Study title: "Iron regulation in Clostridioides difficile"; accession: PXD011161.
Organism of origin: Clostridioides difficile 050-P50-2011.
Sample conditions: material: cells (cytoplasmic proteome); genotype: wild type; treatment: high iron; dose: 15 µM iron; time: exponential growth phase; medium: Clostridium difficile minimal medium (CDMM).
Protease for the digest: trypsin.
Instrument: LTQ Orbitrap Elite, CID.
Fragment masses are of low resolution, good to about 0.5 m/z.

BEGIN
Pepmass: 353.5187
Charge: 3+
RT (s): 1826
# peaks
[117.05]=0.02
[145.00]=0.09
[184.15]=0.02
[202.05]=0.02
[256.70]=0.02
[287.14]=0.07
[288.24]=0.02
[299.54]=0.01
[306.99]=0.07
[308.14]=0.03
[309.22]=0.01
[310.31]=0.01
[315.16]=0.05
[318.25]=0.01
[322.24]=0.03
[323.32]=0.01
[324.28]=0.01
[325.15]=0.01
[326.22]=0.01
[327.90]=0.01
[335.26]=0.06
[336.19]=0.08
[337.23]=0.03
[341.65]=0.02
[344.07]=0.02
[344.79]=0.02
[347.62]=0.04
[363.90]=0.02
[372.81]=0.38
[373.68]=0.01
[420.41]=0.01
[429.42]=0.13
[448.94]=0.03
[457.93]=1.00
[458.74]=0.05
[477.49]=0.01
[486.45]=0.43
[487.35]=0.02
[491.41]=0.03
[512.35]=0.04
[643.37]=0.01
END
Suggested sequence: SGGITMSHLR
Posterior probability: 0.99
Mods: none
Molecular formula: C43H75N15O14S
Monoisotopic mass: 1057.5339 Da
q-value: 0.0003
Precursor neutral mass: 1057.534 Da
Order not shown by the fragments: S7-R10
Ions assigned:
y4: 512.35
y5^2+: 322.24
y6^2+: 372.81
y7^2+: 429.42
y8^2+: 457.93
y9^2+: 486.45
b2: 145.00
b4: 315.16
a2: 117.05
p-18^3+: 347.62